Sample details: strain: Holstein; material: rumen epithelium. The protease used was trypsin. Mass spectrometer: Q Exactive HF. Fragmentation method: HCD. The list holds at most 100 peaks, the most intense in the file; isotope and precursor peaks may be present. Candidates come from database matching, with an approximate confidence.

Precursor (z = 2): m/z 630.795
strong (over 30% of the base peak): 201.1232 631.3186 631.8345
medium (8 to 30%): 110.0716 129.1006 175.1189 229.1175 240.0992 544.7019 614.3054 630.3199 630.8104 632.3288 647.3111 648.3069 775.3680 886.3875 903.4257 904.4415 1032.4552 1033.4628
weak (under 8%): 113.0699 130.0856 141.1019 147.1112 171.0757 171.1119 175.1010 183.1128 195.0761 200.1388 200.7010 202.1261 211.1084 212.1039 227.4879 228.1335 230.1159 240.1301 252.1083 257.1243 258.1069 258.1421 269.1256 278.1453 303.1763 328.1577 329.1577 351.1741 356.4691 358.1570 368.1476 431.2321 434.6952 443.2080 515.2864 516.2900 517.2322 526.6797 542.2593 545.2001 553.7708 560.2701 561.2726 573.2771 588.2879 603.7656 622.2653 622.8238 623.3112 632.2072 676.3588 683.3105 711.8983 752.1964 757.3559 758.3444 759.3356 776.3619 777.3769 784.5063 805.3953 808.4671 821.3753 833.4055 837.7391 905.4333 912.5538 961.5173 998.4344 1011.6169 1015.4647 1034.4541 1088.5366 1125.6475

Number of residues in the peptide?
Its length is 10 residues.

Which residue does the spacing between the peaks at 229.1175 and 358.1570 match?
Difference 129.0395, in line with glutamate (E) (residue mass 129.0426).

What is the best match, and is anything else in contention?
DLEQQSEQQR, 99%

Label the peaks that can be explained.
175.1189 → y1 +R
303.1763 → y2 +Q
431.2321 → y3 +Q
560.2701 → y4 +E
647.3111 → y5 +S
775.3680 → y6 +Q
903.4257 → y7 +Q
1032.4552 → y8 +E
573.2771 → y9++ +L
229.1175 → b2 +DL
358.1570 → b3 +E
542.2593 → y4-H2O
757.3559 → y6-H2O
758.3444 → y6-NH3
886.3875 → y7-NH3
443.2080 → y7-H2O++
211.1084 → b2-H2O
683.3105 → b6-H2O
201.1232 → a2
240.0992 → int EQ-H2O
257.1243 → int QQ
258.1069 → int EQ
202.1261 → a2 isotope
561.2726 → y4 isotope

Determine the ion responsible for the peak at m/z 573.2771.
Identity of m/z 573.2771: y9++ - the last 9 residues (LEQQSEQQR), charge 2+.

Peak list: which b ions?
b2 and b3.

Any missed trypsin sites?
Missed cleavages: none.

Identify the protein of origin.
Prefoldin subunit 6 (PFDN6, Q17Q89), residues 96 to 105.